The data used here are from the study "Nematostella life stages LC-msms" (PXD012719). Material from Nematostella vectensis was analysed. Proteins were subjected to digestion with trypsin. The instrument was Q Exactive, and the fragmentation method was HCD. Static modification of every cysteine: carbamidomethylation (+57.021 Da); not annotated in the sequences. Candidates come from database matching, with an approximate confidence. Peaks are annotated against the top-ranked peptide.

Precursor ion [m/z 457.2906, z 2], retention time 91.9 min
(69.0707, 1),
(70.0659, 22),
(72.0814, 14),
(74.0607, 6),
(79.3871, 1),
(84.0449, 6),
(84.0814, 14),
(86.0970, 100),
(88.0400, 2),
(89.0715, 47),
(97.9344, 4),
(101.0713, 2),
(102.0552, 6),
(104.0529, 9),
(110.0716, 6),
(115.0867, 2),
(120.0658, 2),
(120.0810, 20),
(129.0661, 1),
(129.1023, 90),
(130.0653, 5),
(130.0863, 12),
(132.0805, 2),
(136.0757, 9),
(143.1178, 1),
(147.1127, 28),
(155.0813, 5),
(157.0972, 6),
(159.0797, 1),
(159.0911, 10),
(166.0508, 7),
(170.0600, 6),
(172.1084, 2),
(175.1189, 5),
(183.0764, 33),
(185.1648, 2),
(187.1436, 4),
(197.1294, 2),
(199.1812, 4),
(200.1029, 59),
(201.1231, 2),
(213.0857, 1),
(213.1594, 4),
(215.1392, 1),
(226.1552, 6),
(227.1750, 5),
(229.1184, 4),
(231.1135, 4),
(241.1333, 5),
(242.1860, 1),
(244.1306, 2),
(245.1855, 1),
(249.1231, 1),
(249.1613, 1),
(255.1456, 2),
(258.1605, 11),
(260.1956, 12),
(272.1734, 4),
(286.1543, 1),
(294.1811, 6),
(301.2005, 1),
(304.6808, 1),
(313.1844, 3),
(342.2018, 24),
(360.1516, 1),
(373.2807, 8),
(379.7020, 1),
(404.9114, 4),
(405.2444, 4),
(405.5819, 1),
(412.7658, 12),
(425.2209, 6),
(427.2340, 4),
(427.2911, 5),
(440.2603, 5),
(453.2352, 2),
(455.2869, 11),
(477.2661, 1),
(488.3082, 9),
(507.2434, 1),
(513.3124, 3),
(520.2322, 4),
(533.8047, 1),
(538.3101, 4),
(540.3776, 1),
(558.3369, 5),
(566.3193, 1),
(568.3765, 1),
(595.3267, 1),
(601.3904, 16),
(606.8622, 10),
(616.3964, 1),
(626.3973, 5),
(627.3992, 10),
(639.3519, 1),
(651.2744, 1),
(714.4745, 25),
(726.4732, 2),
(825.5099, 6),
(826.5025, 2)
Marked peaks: [(147.1127, "y1"), (260.1956, "y2"), (373.2807, "y3"), (488.3082, "y4"), (601.3904, "y5"), (301.2005, "y5²⁺"), (714.4745, "y6"), (200.1029, "b2"), (313.1844, "b3"), (129.1023, "y1-H2O"), (130.0863, "y1-NH3"), (242.1860, "y2-H2O"), (825.5099, "y7-NH3"), (412.7658, "y7-H2O²⁺"), (183.0764, "b2-NH3"), (172.1084, "a2"), (342.2018, "internal ILD"), (455.2869, "internal ILDL"), (84.0449, "imm(Q-NH3)"), (84.0814, "imm(K-NH3)"), (86.0970, "imm(L/I)"), (88.0400, "imm(D)"), (101.0713, "imm(Q)")]
Possible identities:
  AQILDLIK	99%
Modifications: none
Precursor mass error: +2.4 ppm
Cleavages seen: 6 of 7
Protein: Calcium-transporting ATPase (NEMVEDRAFT_v1g160437, A7RM93)
Position in protein: 546-553
Protein's organism: Nematostella vectensis
Measured neutral mass: 912.567 Da
Residues the ladder does not order: A1-Q2